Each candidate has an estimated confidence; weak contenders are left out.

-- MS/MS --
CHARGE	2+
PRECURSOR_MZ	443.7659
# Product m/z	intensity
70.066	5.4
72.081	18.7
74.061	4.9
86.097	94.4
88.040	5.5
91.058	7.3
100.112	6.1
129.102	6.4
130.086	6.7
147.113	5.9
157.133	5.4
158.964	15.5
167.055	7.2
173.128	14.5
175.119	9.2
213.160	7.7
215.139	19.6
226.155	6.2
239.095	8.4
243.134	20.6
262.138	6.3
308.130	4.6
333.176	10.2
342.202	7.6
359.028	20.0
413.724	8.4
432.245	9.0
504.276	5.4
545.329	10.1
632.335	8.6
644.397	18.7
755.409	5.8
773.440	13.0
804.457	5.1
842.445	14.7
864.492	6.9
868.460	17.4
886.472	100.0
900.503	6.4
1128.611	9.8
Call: IEVLVADK, 0.99
Molecular formula: C40H71N9O13
Mass error: +0.1 ppm
Explained intensity: 46%
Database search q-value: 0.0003
From protein: Nitrogen regulatory protein P-II (NVIE_014570, A0A060HJJ5)
Organism: Nitrososphaera viennensis
Precursor neutral mass: 885.517 Da
Assigned peaks: imm(V) 72.081; imm(L/I) 86.097; imm(D) 88.040; y(1)-H2O 129.102; y(1)-NH3 130.086; y(1) 147.113; internal-VL 213.160; a(2) 215.139; b(2) 243.134; y(2) 262.138; y(3) 333.176; b(3) 342.202; y(4) 432.245; y(5) 545.329; y(6) 644.397; y(7) 773.440

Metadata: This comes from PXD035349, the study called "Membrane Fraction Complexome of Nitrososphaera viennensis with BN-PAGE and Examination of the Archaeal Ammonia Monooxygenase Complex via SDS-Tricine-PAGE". The sample derives from Nitrososphaera viennensis EN76. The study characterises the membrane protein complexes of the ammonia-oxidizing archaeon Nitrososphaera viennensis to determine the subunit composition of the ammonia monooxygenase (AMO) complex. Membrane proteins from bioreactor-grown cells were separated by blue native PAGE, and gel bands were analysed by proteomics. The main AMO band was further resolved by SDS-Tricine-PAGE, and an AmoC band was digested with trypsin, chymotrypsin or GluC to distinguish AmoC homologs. The sample: strain: EN76; material: membrane fraction; medium: freshwater medium with ammonium chloride and pyruvate; setting: continuous bioreactor culture; extract: n-dodecyl-beta-D-maltoside solubilised membrane proteins, gel bands. Digestion enzyme: trypsin. Acquisition instrument: Q Exactive HF. Multiply charged fragments may be listed at their singly charged m/z, since the data were charge-deconvoluted.